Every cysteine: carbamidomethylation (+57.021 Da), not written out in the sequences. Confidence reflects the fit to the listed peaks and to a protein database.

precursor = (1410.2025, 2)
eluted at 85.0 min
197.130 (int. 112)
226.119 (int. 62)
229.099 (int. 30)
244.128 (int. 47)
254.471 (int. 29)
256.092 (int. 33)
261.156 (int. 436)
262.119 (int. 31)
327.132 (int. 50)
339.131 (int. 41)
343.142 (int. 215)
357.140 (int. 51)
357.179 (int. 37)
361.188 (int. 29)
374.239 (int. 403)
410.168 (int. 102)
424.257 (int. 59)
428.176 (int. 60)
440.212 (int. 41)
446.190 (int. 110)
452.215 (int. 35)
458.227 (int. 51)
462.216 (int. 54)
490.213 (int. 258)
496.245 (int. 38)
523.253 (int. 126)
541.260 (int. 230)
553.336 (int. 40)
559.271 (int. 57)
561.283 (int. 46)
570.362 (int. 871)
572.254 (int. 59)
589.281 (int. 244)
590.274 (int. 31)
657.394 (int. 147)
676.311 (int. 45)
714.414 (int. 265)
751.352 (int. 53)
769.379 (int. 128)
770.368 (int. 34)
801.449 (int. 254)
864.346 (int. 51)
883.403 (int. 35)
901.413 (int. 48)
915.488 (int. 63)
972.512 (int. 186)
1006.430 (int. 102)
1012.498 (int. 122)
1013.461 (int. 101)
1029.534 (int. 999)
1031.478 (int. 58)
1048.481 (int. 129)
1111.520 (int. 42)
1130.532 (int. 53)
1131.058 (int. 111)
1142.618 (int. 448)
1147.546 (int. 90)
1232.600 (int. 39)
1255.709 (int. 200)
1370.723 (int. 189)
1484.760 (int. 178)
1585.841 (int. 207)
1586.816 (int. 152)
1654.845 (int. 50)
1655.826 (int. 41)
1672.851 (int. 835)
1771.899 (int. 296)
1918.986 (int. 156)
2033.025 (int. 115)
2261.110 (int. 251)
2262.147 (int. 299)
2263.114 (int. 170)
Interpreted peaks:
1029.534  y11
570.362  y5
1672.851  y17
1142.618  y12
261.156  y2
374.239  y3
1771.899  y18
714.414  y7
490.213  int(PMNF)
801.449  y8
2261.110  y22
589.281  int(PMNFV)
541.260  b6-H2O
343.142  int(PMN)
1585.841  y16
1255.709  y13
1370.723  y14
972.512  y10
1484.760  y15
1918.986  y19
657.394  y6
1048.481  b10
1012.498  y11-NH3
2033.025  y20
197.130  int(PV)
1131.058  y22²⁺
1147.546  b11
915.488  y9
424.257  int(PVIN)
559.271  b6
1130.532  b11-NH3
458.227  b5
1654.845  y17-H2O
901.413  b9
244.128  y2-NH3
676.311  int(PMNFVS)
440.212  b5-H2O
1655.826  y17-NH3
553.336  y5-NH3
357.179  b4
883.403  b9-H2O
262.119  int(NF)
229.099  int(PM)
361.188  int(NFV)
Likeliest peptide: ALDGTTPMNFVSTNDIIGGNSGSPVINK
Certainty: 0.99
Modified residues: none
Intensity explained: 80%
Bonds covered: 21 of 27
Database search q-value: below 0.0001
Protein: Dipeptidyl-peptidase (MXAN_3774, Q1D5W7)
Taxon: Myxococcus xanthus
Measured neutral mass: 2818.390 Da

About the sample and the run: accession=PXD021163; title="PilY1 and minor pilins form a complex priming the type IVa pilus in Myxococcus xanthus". The biological source of the sample is Myxococcus xanthus DK 1622. The sample: strain: DK1622 derivative. Protein cleavage by trypsin. The peptides were measured on Q Exactive.